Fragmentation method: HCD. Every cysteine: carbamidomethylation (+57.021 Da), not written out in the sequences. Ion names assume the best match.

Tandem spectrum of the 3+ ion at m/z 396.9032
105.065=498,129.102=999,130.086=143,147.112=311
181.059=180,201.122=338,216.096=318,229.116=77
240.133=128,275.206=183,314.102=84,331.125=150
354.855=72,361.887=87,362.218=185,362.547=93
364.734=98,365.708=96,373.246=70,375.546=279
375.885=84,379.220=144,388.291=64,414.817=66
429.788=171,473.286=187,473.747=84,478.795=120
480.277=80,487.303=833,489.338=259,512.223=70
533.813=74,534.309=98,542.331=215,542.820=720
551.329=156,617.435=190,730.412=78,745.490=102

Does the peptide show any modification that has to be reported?
No reportable modification.

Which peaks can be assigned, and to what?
[(129.102, "y1-H2O"), (130.086, "y1-NH3"), (147.112, "y1"), (201.122, "DI-CO internal"), (216.096, "b2"), (229.116, "DI internal"), (275.206, "y2"), (314.102, "b3-NH3"), (331.125, "b3"), (364.734, "y6-NH3++"), (373.246, "y6++"), (388.291, "y3"), (429.788, "y7++"), (478.795, "y8-NH3++"), (487.303, "y8++"), (489.338, "y4"), (542.331, "y9-H2O++"), (542.820, "y9-NH3++"), (551.329, "y9++"), (617.435, "y5"), (745.490, "y6")]

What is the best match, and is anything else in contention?
1. SQDIQKTIKK [99%]

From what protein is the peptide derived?
Caprin-1 (CAPRIN1, Q14444), residues 120 to 129.

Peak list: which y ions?
y1, y2, y3, y4, y5, y6, y7, y8 and y9.

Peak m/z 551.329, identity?
That's y9++ at m/z 551.329, in other words the last 9 residues (QDIQKTIKK), charge 2+.